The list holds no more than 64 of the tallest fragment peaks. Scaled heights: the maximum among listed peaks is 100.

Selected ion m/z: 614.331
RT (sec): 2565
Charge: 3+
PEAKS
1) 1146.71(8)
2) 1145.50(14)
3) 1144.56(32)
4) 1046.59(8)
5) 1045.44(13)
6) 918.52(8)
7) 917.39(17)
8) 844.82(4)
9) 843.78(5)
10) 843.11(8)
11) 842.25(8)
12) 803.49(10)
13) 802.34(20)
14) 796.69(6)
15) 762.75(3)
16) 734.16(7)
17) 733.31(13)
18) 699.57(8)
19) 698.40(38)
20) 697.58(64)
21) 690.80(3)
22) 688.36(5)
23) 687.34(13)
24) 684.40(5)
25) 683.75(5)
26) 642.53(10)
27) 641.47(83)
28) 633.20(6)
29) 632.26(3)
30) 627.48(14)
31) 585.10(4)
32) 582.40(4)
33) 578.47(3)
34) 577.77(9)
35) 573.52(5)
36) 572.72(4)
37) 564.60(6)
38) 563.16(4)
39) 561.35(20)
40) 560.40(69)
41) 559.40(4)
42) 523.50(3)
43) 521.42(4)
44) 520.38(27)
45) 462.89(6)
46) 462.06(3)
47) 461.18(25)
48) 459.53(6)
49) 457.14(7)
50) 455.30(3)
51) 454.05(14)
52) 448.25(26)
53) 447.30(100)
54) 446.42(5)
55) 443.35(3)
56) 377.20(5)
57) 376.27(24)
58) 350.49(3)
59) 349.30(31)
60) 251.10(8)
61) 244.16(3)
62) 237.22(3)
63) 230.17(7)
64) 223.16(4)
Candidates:
1. (+229.16)-SGSPEDDQVHLAK(+229.16) (high)
Formula: C73[13C]8H131N19[15N]2O27
Calculated mass: 1839.9732 Da
Bond coverage: 9 of 12
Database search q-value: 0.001
From protein: Uncharacterized protein (PCAL00307_LOCUS17706, A0A7S4A3C7)
Location: 67-79
Precursor neutral mass: 1839.971 Da
Interpreted peaks:
y(4)++: 349.30
y(1): 376.27
y(1) M+1: 377.20
y(2): 447.30
y(2) M+1: 448.25
b(3) or y(10)+++: 461.18
y(6)++: 462.89
y(7)++: 520.38
y(3): 560.40
y(3) M+1: 561.35
b(9)++: 572.72
y(8)++: 577.77
b(10)++: 641.47
b(5): 687.34
b(5) M+1: 688.36
y(10)++: 690.80
y(4): 697.58
y(4) M+1: 698.40
b(12)++: 733.31
b(6): 802.34
b(6) M+1: 803.49
b(7): 917.39
b(7) M+1: 918.52
b(8): 1045.44
b(8) M+1: 1046.59
b(9): 1144.56
b(9) M+1: 1145.50

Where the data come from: Sample from Pelagomonas calceolata. Sample conditions: strain: CCMP1756; material: cells; medium: Aquil synthetic seawater; mixed conditions: iron replete, deplete and resupply at high and low light, day and night, plus pooled reference; fraction: 10. Proteolysis: trypsin. Peptides were fragmented with CID and the spectra were recorded on LTQ Orbitrap Velos. MS2 resolution: low (0.5 m/z tolerance).